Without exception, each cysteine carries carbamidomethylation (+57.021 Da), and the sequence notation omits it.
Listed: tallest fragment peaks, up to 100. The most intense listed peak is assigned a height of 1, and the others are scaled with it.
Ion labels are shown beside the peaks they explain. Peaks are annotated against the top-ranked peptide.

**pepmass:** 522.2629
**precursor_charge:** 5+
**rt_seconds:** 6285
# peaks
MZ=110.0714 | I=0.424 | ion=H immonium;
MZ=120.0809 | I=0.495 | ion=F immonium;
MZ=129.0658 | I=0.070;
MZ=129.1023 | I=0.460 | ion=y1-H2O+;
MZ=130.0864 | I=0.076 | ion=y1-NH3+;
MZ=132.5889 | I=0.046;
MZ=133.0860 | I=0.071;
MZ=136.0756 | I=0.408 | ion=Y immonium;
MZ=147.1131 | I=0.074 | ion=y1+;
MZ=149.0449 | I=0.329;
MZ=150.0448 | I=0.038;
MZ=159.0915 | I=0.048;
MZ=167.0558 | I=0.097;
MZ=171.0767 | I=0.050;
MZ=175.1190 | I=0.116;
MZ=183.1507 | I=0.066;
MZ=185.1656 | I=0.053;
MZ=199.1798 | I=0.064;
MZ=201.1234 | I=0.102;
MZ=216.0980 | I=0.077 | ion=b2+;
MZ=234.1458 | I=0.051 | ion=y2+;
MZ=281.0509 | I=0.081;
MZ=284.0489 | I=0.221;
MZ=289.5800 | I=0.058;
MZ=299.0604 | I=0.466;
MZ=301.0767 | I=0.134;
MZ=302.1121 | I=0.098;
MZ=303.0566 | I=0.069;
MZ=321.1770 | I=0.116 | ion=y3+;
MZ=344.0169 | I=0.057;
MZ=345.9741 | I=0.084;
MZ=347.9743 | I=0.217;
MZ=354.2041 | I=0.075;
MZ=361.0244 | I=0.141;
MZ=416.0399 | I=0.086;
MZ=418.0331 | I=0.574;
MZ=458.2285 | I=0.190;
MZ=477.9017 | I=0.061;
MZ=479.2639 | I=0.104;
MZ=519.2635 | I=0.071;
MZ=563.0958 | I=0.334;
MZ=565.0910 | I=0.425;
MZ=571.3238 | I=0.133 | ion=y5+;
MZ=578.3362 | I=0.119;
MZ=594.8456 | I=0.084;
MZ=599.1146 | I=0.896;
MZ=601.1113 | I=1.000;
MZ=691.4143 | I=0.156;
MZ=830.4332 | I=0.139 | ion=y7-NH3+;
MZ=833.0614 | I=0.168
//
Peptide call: TNTEFKNPIFDHTTNLYLHSSK 90%
Elemental formula: C117H175N31O37
Monoisotopic mass: 2606.2765 Da
Precursor mass error: +0.6 ppm
Intensity explained: 26%
Bonds covered: 5 of 21
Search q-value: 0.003
Precursor neutral mass: 2606.278 Da
Order not fixed by the main ion series: T1-N2, T3-Y17, L18-H19

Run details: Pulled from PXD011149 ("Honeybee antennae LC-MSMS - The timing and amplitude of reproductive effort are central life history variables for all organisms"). The sample derives from Apis mellifera. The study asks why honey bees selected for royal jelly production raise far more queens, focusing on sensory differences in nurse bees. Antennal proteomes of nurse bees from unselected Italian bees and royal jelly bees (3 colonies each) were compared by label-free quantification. Digestion enzyme: trypsin. These spectra were measured on Q Exactive.